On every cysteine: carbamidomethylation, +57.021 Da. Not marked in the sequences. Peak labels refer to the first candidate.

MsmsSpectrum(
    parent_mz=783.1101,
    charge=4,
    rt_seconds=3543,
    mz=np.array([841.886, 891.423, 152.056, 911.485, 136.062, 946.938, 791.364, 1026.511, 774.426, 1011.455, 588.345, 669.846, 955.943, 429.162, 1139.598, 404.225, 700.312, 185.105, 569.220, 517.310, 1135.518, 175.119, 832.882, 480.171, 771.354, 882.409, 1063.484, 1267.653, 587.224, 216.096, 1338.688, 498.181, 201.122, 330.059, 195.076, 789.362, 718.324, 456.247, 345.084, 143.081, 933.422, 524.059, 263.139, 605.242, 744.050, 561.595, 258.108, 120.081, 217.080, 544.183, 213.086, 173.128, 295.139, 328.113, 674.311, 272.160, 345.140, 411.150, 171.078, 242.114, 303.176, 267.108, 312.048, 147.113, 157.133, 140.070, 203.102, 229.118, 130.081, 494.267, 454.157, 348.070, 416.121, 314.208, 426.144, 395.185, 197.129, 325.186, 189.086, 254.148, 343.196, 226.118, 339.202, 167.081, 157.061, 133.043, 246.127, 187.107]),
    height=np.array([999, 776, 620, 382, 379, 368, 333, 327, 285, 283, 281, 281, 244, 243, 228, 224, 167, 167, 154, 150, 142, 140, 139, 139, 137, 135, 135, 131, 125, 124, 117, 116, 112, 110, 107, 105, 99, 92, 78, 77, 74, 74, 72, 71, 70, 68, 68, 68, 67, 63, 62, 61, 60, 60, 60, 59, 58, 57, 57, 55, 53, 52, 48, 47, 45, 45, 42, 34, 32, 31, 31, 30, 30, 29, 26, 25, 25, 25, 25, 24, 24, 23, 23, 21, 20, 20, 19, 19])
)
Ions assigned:
mz,ion
143.081,internal AA
171.078,internal TS-18
173.128,internal VT-28
175.119,y1
189.086,internal TS
201.122,internal VT
203.102,a2
213.086,b2-18
216.096,internal SQ
217.080,internal TD
229.118,internal EV
254.148,internal SAL-18
258.108,internal QE
272.160,internal SAL
303.176,y2
325.186,internal LTQ-18
328.113,b3-18
343.196,internal LTQ
345.084,internal TY(+79.97)
345.140,internal SQE
395.185,internal HWA
404.225,y3
416.121,internal TY(+79.97)A
429.162,b4-18
456.247,y7^2
517.310,y4
544.183,internal TY(+79.97)AQ
561.595,y13^3
587.224,b6-18
588.345,y5
605.242,b6
669.846,y11^2
700.312,b7-18
718.324,b7
771.354,b8-18
774.426,y6
789.362,b8
791.364,y12^2
832.882,y13-18^2
841.886,y13^2
882.409,y14-18^2
891.423,y14^2
911.485,y7
946.938,y15-18^2
955.943,y15^2
1011.455,y16-17^2
1026.511,y8
1063.484,y17^2
1135.518,y19^2
1139.598,y9
1267.653,y10
1338.688,y11
ID: ETDTSALAAGSSQEVTY(+79.97)AQLDHWALTQR, confident
Mods: phosphorylation on Y17 | Elemental formula: C130H202N37O51P | Mass error: +0.8 ppm | Matched intensity: 74% | Observed mass: 3128.411 Da | Order taken from the database: E1-A6, G10-S11, S12-Q13

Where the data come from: The analysed material came from Homo sapiens. Sample conditions: material: cancer cell line. Digestion enzyme: trypsin. These spectra were measured on Q Exactive Plus.